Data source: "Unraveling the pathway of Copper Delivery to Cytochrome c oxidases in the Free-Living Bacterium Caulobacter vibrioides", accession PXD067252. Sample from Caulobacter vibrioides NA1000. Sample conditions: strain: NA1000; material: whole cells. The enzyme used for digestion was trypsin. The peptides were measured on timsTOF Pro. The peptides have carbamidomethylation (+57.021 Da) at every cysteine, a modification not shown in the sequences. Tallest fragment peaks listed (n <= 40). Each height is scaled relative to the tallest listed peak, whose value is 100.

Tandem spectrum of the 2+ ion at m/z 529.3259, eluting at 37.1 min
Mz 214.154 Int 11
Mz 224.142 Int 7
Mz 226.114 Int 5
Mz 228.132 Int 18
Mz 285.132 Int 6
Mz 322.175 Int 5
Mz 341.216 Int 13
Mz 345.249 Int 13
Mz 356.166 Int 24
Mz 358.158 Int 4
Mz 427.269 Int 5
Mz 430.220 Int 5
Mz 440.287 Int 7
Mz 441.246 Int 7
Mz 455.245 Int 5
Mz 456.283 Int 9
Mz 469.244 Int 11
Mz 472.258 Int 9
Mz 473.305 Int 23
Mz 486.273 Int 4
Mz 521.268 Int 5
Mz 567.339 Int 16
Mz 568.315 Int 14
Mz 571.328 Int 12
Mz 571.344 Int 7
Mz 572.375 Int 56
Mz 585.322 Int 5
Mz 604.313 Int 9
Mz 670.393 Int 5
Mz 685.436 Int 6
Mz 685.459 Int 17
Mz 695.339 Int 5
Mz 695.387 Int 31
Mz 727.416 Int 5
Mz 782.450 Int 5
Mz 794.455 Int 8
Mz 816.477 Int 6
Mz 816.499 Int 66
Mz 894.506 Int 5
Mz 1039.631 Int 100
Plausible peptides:
1) QIMLVQVVK, 0.99
Mods: none
Elemental formula: C48H88N12O12S
Calculated monoisotopic mass: 1056.6365 Da
Precursor error: +0.7 ppm
Share of listed intensity explained: 59%
Measured neutral mass: 1056.637 Da
Stretches of unproven order: Q1-I2, V7-K9
Identified fragments:
m/z 345.249: y3
m/z 473.305: y4
m/z 572.375: y5
m/z 685.459: y6
m/z 816.499: y7
m/z 486.273: b4
m/z 456.283: y4-17
m/z 356.166: b3-17
m/z 469.244: b4-17
m/z 568.315: b5-17
m/z 695.387: b6-18
m/z 794.455: b7-18
m/z 894.506: b8-17
m/z 214.154: a2
m/z 228.132: internal-VQ
m/z 341.216: internal-LVQ
m/z 440.287: internal-LVQV
m/z 472.258: internal-MLVQ